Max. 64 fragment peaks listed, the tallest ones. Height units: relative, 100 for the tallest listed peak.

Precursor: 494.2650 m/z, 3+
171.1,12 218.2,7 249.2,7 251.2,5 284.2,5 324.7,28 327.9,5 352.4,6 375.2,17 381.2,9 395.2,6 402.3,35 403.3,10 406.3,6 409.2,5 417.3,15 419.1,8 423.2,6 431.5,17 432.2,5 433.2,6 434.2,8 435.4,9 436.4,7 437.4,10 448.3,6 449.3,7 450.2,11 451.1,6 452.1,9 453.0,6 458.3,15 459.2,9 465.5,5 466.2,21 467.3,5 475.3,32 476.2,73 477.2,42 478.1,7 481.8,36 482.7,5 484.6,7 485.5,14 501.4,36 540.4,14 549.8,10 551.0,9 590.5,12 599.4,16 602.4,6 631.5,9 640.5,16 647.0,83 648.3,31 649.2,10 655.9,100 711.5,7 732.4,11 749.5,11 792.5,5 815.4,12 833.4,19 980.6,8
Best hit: AVIADDFTFVNLR
Confidence: 99%
Formula: C68H105N17O20
Calculated mass: 1479.7722 Da
Precursor error: +0.7 ppm
Matched intensity: 54%
Bonds covered: 6 of 12
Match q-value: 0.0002
Order not shown by the fragments: A1-V2, A4-F7, N11-R13
Identified fragments: 171.1: b2 | 251.2: y4(2+) | 284.2: b3 | 324.7: y5(2+) | 375.2: y6(2+) | 402.3: y3 | 403.3: y3+i | 417.3: b8(2+) | 481.8: b9-18(2+) | 501.4: y4 | 540.4: b10(2+) | 590.5: y10-18(2+) | 599.4: y10(2+) | 631.5: y5-17 | 647.0: y11-18(2+) | 648.3: y5 | 649.2: y5+i | 655.9: y11(2+) | 732.4: b7 | 749.5: y6 | 815.4: b8-18 | 833.4: b8 | 980.6: b9

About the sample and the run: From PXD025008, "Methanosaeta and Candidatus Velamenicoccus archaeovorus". Cleavage enzyme: trypsin. Instrument used: LTQ Orbitrap Velos. Fragmentation used: CID. MS2 resolution: low (0.5 m/z tolerance).